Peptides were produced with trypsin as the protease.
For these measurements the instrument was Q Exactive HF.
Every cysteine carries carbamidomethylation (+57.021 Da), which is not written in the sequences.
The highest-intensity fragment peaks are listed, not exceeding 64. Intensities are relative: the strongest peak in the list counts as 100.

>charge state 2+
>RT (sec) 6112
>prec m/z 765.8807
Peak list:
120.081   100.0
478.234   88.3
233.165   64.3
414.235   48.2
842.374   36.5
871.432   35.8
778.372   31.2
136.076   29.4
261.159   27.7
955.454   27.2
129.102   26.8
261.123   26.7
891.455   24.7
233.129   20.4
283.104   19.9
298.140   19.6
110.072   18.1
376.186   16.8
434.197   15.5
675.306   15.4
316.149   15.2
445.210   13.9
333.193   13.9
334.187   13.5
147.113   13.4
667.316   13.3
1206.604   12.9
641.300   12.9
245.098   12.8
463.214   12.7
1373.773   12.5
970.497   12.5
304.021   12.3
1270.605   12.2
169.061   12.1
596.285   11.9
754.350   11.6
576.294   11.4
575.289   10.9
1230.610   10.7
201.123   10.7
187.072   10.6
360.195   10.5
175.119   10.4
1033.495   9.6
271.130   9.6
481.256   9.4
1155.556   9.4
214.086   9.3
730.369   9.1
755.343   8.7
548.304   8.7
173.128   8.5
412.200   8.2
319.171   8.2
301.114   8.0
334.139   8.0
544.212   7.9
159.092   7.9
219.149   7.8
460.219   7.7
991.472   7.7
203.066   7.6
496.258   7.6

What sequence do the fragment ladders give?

The 2+ precursor at m/z 765.8807 corresponds to a neutral mass of 1529.747 Da.

Stepping through the y ions from the C-terminus, beginning from water plus a proton (19.018):
y1 147.113: +128.095 = K
y? 478.234: +331.121 = a gap (residues unknown)
y? 641.300: +163.066 = Y
y? 755.343: +114.043 = N
y? 842.374: +87.031 = S
y? 955.454: +113.080 = L/I
y? 1155.556: +200.102 = possibly L/I + S, or T + V (order not shown)
Interval from the last y ion to the full peptide (MH+): 375.20 = a gap (residues unknown)

b fragments, read from the N-terminus, starting with one proton (1.007):
b2 261.159: +260.152 = possibly F + L/I (order not shown)
b3 376.186: +115.027 = D
b4 463.214: +87.028 = S
b5 576.294: +113.080 = L/I

Putting the steps together: [260.152 Da]DSLLSNY[331.121 Da]K. This is not a full sequence. L is written for L/I.

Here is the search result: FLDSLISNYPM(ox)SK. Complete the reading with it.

- FL: calculated 260.152, observed 260.152
- PM(ox)S: calculated 331.120, observed 331.121
Peptide mass: 1529.744 Da (calculated).

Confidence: 99%
Peak assignments: 120.081 = Imm-F, 129.102 = y1-H2O, 136.076 = Imm-Y, 147.113 = y1, 173.128 = int. SL-CO, 201.123 = int. SL, 203.066 = int. DS, 233.129 = int. YP-CO, 233.165 = a2, 261.123 = int. YP, 261.159 = b2, 298.140 = int. LDS-H2O, 316.149 = int. LDS, 376.186 = b3, 414.235 = y4-CH4SO, 445.210 = b4-H2O, 460.219 = y4-H2O, 463.214 = b4, 478.234 = y4, 548.304 = a5, 576.294 = b5, 641.300 = y5, 755.343 = y6, 778.372 = y7-CH4SO, 842.374 = y7, 891.455 = y8-CH4SO, 955.454 = y8, 1155.556 = y10, 1206.604 = y11-CH4SO, 1270.605 = y11